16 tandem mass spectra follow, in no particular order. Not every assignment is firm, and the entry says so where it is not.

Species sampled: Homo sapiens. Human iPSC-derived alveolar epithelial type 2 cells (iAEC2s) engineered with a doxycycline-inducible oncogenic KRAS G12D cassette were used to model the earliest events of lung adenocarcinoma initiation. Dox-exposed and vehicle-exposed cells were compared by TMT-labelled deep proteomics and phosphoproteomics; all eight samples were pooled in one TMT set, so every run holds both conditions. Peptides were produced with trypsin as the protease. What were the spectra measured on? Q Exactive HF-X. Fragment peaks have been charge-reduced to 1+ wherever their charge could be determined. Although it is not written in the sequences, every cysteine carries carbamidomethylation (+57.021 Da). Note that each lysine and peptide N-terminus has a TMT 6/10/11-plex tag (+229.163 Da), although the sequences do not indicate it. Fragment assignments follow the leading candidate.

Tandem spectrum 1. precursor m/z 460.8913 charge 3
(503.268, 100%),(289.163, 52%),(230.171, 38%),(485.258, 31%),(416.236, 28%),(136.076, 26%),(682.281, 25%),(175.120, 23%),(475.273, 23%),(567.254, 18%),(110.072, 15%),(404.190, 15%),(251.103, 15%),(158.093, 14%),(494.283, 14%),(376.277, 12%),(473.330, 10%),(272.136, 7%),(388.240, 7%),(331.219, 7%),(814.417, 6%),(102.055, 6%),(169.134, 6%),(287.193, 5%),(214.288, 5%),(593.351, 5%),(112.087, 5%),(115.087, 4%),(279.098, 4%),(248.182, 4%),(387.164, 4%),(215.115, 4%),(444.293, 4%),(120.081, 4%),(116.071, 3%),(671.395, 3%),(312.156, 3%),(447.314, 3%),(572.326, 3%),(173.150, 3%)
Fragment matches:
- 175.120: y1 +R
- 289.163: y3 +GG
- 404.190: y4 +D
- 567.254: y5 +Y
- 682.281: y6 +D
- 287.193: b1 +G
- 416.236: b2 +E
- 503.268: b3 +S
- 814.417: b6 +PVD
- 158.093: y1-NH3
- 215.115: y2-NH3
- 272.136: y3-NH3
- 387.164: y4-NH3
- 485.258: b3-H2O
- 388.240: a2
- 475.273: a3
- 251.103: internal DY-CO
- 279.098: internal DY
- 312.156: internal PVD
- 102.055: imm E
- 112.087: imm R-NH3
- 136.076: imm Y
- 230.171: intact tag
ID: GESPVDYDGGR
Estimated confidence: near certain
Measured neutral mass: 1379.652 Da; Residues the ladder does not order: P4-V5

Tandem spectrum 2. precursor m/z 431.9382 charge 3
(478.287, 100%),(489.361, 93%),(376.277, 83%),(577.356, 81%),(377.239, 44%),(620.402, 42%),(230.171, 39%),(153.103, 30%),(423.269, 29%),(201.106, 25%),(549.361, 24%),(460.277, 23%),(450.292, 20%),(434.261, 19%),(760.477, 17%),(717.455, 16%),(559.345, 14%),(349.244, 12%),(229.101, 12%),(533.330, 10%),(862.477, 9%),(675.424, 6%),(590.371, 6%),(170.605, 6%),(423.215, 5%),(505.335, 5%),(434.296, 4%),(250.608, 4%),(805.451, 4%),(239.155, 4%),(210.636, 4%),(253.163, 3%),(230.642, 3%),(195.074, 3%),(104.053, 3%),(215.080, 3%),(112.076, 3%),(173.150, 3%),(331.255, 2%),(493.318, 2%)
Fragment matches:
- 376.277: y1 +K
- 489.361: y2 +L
- 620.402: y3 +M
- 717.455: y4 +P
- 377.239: b1 +F
- 478.287: b2 +T
- 577.356: b3 +V
- 805.451: b5 +PM
- 460.277: b2-H2O
- 559.345: b3-H2O
- 349.244: a1
- 450.292: a2
- 549.361: a3
- 201.106: internal PM-CO
- 229.101: internal PM
- 104.053: imm M
- 230.171: intact tag
ID: FTVPMLK
Estimated confidence: near certain
Measured neutral mass: 1292.793 Da; Residues the ladder does not order: none

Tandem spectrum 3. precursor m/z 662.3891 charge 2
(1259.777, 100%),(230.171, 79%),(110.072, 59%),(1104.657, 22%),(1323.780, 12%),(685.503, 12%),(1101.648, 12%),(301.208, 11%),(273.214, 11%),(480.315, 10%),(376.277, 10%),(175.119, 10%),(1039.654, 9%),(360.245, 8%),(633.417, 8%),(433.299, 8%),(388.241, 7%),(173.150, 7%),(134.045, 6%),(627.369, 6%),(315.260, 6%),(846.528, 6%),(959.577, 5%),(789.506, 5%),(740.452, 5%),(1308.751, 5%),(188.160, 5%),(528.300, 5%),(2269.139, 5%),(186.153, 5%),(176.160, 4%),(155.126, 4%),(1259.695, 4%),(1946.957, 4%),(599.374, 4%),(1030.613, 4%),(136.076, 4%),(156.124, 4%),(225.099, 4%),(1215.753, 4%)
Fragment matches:
- 376.277: y1 +K
- 433.299: y2 +G
- 633.417: y4 +LS
- 789.506: y6 +GV
- 301.208: b1 +A
- 388.241: b2 +S
- 959.577: y8-CH4SO
- 528.300: b4-CH4SO
- 627.369: b5-CH4SO
- 740.452: b6-CH4SO
- 273.214: a1
- 360.245: a2
- 1323.780: precursor
- 230.171: intact tag
ID: ASM(ox)GVLSGK
Estimated confidence: very likely
Measured neutral mass: 1322.764 Da; Residues the ladder does not order: G4-V5, L6-S7

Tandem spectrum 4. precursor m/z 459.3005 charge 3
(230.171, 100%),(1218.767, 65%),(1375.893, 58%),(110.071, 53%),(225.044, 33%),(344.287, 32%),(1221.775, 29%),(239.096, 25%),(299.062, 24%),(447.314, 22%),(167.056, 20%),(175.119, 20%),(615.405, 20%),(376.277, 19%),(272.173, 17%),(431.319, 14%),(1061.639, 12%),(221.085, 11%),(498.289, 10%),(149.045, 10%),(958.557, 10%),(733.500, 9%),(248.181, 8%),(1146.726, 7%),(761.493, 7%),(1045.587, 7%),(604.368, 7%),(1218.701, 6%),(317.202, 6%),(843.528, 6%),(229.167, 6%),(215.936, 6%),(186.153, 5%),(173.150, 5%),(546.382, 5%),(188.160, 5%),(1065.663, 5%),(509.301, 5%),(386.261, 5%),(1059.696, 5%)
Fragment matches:
- 376.277: y1 +K
- 447.314: y2 +A
- 615.405: y4 +PA
- 1059.696: y6 +SK
- 317.202: b1 +S
- 761.493: b3 +SK
- 733.500: a3
- 1375.893: precursor
- 230.171: intact tag
ID: SSKPAAK
Estimated confidence: very likely
Measured neutral mass: 1374.880 Da; Residues the ladder does not order: S2-K3, P4-A5

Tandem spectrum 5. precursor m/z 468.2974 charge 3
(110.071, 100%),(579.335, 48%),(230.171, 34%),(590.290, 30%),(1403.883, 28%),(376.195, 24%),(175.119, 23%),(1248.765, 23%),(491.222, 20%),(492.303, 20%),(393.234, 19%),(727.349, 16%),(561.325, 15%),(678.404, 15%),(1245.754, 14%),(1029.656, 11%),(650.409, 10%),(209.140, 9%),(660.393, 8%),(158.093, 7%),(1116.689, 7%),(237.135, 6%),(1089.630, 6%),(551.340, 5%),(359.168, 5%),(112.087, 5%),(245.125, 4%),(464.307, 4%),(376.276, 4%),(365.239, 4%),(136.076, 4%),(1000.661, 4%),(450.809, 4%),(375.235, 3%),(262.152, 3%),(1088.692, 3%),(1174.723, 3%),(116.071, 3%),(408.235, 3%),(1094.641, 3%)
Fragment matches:
- 175.119: y1 +R
- 375.235: y3 +SI
- 158.093: y1-NH3
- 112.087: imm R-NH3
- 230.171: intact tag
ID: LKAQESIR
Estimated confidence: very likely
Measured neutral mass: 1401.870 Da; Residues the ladder does not order: L1-E5, S6-I7

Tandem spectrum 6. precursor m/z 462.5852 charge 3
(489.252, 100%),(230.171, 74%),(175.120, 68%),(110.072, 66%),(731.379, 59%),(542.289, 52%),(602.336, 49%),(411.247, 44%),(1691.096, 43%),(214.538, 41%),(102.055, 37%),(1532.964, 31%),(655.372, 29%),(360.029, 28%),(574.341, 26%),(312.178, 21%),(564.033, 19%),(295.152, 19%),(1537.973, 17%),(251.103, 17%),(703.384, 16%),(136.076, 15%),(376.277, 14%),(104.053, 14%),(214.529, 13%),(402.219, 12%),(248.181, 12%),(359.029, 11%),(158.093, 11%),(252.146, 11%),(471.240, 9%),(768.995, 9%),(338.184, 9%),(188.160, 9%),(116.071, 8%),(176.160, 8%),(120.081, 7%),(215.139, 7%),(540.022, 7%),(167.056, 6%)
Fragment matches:
- 175.120: y1 +R
- 312.178: y2 +H
- 411.247: y3 +V
- 542.289: y4 +M
- 655.372: y5 +L
- 402.219: b2 +DG
- 489.252: b3 +S
- 602.336: b4 +L
- 731.379: b5 +E
- 158.093: y1-NH3
- 295.152: y2-NH3
- 471.240: b3-H2O
- 574.341: a4
- 703.384: a5
- 102.055: imm E
- 104.053: imm M
- 110.072: imm H
- 230.171: intact tag
ID: DGSLELMVHR
Estimated confidence: near certain
Measured neutral mass: 1384.734 Da; Residues the ladder does not order: D1-G2

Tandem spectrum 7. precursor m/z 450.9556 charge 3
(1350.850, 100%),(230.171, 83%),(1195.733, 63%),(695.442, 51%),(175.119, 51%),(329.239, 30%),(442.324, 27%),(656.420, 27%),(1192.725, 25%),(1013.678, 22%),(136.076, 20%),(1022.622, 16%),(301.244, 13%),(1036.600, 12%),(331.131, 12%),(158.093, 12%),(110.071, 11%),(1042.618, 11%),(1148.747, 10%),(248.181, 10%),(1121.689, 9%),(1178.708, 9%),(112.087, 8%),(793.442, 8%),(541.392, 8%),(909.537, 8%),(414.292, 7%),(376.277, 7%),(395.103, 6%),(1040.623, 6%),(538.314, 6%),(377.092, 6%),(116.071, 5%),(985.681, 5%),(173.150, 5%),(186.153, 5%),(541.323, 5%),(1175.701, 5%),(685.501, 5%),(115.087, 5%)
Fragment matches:
- 175.119: y1 +R
- 695.442: y3 +KY
- 909.537: y5 +VD
- 1022.622: y6 +I
- 329.239: b1 +V
- 442.324: b2 +I
- 541.392: b3 +V
- 656.420: b4 +D
- 1013.678: b5 +K
- 158.093: y1-NH3
- 793.442: y4-NH3
- 301.244: a1
- 985.681: a5
- 1350.850: precursor
- 112.087: imm R-NH3
- 136.076: imm Y
- 230.171: intact tag
ID: VIVDKYR
Estimated confidence: near certain
Measured neutral mass: 1349.845 Da; Residues the ladder does not order: none

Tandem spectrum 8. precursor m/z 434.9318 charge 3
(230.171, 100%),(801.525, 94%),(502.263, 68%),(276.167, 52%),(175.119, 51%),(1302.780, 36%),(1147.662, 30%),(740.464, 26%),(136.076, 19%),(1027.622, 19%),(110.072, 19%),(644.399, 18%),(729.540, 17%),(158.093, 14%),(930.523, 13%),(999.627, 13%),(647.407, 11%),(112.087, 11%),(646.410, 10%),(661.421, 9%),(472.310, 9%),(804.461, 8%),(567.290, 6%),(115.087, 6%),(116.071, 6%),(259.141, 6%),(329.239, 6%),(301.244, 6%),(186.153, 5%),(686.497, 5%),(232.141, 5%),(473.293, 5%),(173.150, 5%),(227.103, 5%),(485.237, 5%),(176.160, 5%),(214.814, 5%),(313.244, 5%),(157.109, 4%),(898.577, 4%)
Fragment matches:
- 175.119: y1 +R
- 276.167: y2 +T
- 502.263: y4 +PE
- 329.239: b1 +V
- 686.497: b2 +K
- 801.525: b3 +D
- 898.577: b4 +P
- 1027.622: b5 +E
- 157.109: y1-H2O
- 158.093: y1-NH3
- 259.141: y2-NH3
- 485.237: y4-NH3
- 301.244: a1
- 999.627: a5
- 1302.780: precursor
- 227.103: internal PE
- 473.293: internal KD
- 112.087: imm R-NH3
- 230.171: intact tag
ID: VKDPETR
Estimated confidence: very likely
Measured neutral mass: 1301.774 Da; Residues the ladder does not order: none

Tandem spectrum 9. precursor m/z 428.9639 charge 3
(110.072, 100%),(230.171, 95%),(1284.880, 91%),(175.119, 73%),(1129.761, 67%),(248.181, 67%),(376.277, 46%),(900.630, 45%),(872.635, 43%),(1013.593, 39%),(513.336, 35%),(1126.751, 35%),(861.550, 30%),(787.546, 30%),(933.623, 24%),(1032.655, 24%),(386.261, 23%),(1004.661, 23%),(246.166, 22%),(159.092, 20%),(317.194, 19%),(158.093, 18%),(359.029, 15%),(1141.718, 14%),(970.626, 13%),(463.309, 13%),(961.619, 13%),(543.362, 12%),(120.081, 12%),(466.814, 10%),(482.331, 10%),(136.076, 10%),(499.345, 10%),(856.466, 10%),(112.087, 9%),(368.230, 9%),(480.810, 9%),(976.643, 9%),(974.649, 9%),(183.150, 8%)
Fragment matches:
- 175.119: y1 +R
- 787.546: b3 +LKS
- 900.630: b4 +L
- 499.345: b5++ +P
- 158.093: y1-NH3
- 368.230: y3-NH3
- 463.309: y6-NH3++
- 872.635: a4
- 1284.880: precursor
- 112.087: imm R-NH3
- 230.171: intact tag
ID: LKSLPLR
Estimated confidence: likely
Measured neutral mass: 1283.870 Da

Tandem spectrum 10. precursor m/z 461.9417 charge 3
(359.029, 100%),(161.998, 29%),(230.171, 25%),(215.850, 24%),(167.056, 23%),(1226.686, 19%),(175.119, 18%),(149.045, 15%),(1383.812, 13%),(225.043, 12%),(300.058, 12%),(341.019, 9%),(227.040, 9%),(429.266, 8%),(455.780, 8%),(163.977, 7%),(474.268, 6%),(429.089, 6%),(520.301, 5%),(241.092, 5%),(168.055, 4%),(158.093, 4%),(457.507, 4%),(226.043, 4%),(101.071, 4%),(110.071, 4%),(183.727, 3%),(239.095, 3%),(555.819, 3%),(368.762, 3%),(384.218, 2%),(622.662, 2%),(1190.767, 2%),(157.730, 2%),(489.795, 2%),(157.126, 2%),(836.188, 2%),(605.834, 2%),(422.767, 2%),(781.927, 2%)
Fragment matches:
- 175.119: y1 +R
- 474.268: y4 +EAV
- 455.780: b4++
- 520.301: b5++ +E
- 555.819: b6++ +A
- 158.093: y1-NH3
- 1383.812: precursor
- 110.071: imm H
- 230.171: intact tag
ID: KAHDEAVR
Estimated confidence: likely
Alternatives: ADHKEAVR (long shot)
Measured neutral mass: 1382.803 Da

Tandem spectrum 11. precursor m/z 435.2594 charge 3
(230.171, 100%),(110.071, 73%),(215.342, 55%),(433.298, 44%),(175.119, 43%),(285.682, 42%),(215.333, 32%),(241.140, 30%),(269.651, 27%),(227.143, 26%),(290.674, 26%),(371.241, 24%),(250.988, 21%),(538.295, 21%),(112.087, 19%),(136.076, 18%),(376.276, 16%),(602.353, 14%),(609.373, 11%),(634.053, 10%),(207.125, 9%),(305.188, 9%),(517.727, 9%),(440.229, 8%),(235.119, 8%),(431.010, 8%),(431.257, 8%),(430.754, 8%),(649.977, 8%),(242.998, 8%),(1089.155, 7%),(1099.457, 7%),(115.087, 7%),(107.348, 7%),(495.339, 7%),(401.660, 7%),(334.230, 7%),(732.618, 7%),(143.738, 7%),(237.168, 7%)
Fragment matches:
- 376.276: y1 +K
- 433.298: y2 +G
- 285.682: y3++ +H
- 241.140: b3++ +GGH
- 538.295: b4 +G
- 269.651: b4++
- 110.071: imm H
- 230.171: intact tag
ID: GGHGVPHGK
Estimated confidence: likely
Measured neutral mass: 1302.756 Da

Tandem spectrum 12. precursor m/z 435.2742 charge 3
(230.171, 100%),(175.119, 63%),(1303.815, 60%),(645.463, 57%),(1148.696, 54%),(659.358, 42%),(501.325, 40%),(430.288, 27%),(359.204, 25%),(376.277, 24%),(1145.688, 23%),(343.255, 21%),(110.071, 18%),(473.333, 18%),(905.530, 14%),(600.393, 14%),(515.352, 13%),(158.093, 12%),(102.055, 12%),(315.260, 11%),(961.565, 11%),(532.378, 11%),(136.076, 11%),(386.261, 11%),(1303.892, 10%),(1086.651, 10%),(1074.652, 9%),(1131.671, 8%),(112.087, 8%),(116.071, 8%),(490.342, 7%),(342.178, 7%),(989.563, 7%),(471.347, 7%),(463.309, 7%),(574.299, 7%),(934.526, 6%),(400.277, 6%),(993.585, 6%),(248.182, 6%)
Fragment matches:
- 175.119: y1 +R
- 532.378: y2 +K
- 645.463: y3 +L
- 961.565: y6 +SND
- 343.255: b1 +L
- 430.288: b2 +S
- 659.358: b4 +ND
- 158.093: y1-NH3
- 515.352: y2-NH3
- 315.260: a1
- 1303.815: precursor
- 112.087: imm R-NH3
- 230.171: intact tag
ID: LSNDLKR
Estimated confidence: very likely
Measured neutral mass: 1302.801 Da; Residues the ladder does not order: N3-D4

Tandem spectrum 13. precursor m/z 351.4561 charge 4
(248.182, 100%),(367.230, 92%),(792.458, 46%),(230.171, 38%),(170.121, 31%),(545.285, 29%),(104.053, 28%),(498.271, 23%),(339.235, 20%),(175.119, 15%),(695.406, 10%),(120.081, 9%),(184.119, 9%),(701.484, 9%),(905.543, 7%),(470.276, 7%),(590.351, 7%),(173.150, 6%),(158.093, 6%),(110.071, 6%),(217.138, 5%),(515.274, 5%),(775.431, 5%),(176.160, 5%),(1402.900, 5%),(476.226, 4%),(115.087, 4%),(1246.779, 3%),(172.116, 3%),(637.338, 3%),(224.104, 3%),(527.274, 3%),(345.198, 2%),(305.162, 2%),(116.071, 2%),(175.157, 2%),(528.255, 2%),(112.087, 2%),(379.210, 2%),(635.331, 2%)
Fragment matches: none made
ID: no reliable match
Measured neutral mass: 1401.795 Da

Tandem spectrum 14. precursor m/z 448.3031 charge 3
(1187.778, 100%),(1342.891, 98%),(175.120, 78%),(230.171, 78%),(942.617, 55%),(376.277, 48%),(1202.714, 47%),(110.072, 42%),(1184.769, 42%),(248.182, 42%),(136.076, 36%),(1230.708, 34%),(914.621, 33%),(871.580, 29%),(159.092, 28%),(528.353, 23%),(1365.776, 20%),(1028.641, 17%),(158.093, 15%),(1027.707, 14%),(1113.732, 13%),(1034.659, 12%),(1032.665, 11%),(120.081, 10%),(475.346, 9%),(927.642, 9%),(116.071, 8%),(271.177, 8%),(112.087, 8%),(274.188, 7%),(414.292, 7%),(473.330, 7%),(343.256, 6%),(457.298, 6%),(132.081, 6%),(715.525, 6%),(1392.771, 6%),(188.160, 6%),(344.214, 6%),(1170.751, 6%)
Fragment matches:
- 175.120: y1 +R
- 344.214: b1 +N
- 457.298: b2 +L
- 927.642: b4 +IK
- 528.353: b5++ +Q
- 158.093: y1-NH3
- 271.177: y2-NH3
- 1342.891: precursor
- 112.087: imm R-NH3
- 230.171: intact tag
ID: NLIKQIR
Estimated confidence: likely
Measured neutral mass: 1341.887 Da

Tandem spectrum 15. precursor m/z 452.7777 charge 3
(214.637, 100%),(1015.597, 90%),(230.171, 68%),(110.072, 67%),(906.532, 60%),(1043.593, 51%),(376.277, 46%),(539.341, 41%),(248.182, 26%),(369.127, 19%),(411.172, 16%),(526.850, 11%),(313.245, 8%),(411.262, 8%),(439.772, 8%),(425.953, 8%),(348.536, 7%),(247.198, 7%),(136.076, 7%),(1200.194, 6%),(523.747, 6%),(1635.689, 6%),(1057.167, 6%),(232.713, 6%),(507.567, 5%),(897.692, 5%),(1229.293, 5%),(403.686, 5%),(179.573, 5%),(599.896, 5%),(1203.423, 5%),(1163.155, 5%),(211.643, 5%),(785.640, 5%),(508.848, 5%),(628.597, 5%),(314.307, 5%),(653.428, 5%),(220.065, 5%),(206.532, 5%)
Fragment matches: none made
ID: no reliable match
Measured neutral mass: 1355.311 Da

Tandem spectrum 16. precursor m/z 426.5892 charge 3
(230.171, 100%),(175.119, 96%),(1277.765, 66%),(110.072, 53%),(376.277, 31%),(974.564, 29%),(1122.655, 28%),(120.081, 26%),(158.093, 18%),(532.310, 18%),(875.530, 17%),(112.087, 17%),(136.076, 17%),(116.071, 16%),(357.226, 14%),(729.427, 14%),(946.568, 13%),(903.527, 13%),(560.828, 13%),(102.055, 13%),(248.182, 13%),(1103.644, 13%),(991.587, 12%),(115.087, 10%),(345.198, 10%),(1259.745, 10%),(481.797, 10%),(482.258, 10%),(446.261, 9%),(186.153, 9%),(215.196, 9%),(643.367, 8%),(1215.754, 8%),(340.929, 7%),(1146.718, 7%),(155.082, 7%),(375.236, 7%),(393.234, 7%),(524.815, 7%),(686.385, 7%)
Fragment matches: none made
ID: unassigned
Measured neutral mass: 1276.746 Da